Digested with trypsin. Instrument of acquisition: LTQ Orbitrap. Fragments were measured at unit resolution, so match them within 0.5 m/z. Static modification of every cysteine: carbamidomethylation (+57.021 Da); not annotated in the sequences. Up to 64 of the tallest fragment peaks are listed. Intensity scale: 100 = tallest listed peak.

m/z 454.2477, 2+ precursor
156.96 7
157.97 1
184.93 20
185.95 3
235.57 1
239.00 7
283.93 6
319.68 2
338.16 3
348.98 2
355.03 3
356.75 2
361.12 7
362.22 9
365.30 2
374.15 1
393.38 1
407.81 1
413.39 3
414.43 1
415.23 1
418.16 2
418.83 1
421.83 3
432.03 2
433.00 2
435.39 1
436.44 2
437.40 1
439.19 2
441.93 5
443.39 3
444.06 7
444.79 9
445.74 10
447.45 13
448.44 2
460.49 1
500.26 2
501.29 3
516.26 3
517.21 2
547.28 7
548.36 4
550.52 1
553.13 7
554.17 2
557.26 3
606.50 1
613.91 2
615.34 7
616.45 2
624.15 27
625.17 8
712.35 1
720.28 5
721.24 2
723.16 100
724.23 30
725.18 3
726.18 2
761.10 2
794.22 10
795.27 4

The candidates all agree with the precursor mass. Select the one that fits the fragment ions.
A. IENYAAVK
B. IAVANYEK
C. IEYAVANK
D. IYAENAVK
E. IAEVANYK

B.

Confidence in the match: 0.99
Identified fragments: {"y3": 439.19, "y4": 553.13, "y5": 624.15, "y6": 723.16, "y6^2+": 362.22, "y7": 794.22, "b2": 184.93, "b3": 283.93, "b4": 355.03, "a2": 156.96, "p-H2O^2+": 444.79, "y4 isotope": 554.17, "y5 isotope": 625.17, "y6 isotope": 724.23, "y7 isotope": 795.27}